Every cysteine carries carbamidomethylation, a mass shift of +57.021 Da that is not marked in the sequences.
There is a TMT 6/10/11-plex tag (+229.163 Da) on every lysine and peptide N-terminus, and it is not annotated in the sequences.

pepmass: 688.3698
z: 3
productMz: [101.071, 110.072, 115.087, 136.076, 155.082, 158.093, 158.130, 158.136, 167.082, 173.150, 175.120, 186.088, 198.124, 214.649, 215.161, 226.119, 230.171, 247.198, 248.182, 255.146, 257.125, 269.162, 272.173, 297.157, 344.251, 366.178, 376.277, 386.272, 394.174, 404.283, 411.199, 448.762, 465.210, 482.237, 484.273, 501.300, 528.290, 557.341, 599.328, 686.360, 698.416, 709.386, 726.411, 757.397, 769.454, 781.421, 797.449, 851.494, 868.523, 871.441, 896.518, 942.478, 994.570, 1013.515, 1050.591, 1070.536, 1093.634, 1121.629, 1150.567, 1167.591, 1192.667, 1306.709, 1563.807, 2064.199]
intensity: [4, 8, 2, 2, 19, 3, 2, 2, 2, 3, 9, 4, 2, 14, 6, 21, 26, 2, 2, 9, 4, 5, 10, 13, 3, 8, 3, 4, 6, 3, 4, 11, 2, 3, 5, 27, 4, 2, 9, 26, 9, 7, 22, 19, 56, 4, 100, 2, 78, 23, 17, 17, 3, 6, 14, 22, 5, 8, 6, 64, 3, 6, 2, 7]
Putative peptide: RDPGAAVPGAANASAQQPR
Certainty: high, 99%
Theoretical neutral mass: 2062.0871 Da | Error: +0.2 ppm | Cleavages seen: 15 of 18 | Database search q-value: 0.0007 | Precursor neutral mass: 2062.088 Da | Residues the ladder does not order: P3-A5
Assignments: y1 = 175.120 | y2 = 272.173 | y4 = 528.290 | y5 = 599.328 | y6 = 686.360 | y7 = 757.397 | y8 = 871.441 | y9 = 942.478 | y10 = 1013.515 | y11 = 1070.536 | y12 = 1167.591 | b1 = 386.272 | b2 = 501.300 | b5 = 726.411 | b6 = 797.449 | b7 = 896.518 | b7++ = 448.762 | b9 = 1050.591 | b10 = 1121.629 | b11 = 1192.667 | b12 = 1306.709 | y1-NH3 = 158.093 | y2-NH3 = 255.146 | y12-NH3 = 1150.567 | b2-NH3 = 484.273 | b5-NH3 = 709.386 | a5 = 698.416 | a6 = 769.454 | a7 = 868.523 | a10 = 1093.634 | internal-PG = 155.082 | internal-AN = 186.088 | internal-QP-CO = 198.124 | internal-QP = 226.119 | internal-QQ = 257.125 | internal-PGAA = 297.157 | internal-PGAAN = 411.199 | internal-PGAANA = 482.237 | imm(Q) = 101.071 | tag ion = 230.171

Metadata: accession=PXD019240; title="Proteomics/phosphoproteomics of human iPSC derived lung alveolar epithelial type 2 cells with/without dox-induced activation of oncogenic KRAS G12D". The sample under study is from Homo sapiens. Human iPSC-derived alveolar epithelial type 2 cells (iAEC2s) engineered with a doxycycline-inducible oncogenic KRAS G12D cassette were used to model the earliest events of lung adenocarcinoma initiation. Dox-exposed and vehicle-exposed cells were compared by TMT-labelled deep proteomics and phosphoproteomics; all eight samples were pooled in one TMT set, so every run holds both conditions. Protein digestion was performed with trypsin. Instrument: Q Exactive HF-X. Fragment peaks have been charge-reduced to 1+ wherever their charge could be determined.